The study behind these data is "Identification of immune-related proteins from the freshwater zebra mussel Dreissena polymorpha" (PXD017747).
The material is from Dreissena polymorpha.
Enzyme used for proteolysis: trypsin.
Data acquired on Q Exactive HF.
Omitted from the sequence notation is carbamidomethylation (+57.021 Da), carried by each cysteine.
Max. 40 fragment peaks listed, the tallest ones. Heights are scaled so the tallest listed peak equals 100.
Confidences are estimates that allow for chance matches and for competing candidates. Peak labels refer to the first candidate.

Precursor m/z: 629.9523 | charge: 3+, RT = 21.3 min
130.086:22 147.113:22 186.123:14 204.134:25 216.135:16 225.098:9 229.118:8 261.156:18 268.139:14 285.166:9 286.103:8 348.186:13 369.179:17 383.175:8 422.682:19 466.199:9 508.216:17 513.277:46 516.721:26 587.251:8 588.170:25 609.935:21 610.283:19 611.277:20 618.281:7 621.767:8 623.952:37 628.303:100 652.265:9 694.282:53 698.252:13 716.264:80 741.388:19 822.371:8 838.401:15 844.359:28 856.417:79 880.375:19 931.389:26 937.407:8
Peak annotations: y1+ +K at 147.113, y2+ +G at 204.134, y3+ +G at 261.156, y4+ +S at 348.186, y5+ +C at 508.216, y7+ +GE[Cation:Na] at 716.264, y8+ +K at 844.359, y8++ at 422.682, y9+ +S at 931.389, y9++ at 466.199, y10++ +T at 516.721, b2+ +QR at 285.166, b4+ +LD at 513.277, b5+ +D at 628.303, b6+ +L at 741.388, b7+ +D at 856.417, y1-NH3+ at 130.086, y2-H2O+ at 186.123, y7-H2O+ at 698.252, y12-H2O++ at 621.767, b2-NH3+ at 268.139, b5-NH3+ at 611.277, b7-H2O+ at 838.401, parent-H2O+++ at 623.952, internal SK at 216.135, internal LD at 229.118
Proposed peptide: QRLDDLDTSKGECSGGK, carrying a sodium ion in place of a proton (+21.982 Da) at an undetermined site
Certainty: 0.90
Other possibilities: -
Species: Dreissena polymorpha; Neutral mass: 1886.835 Da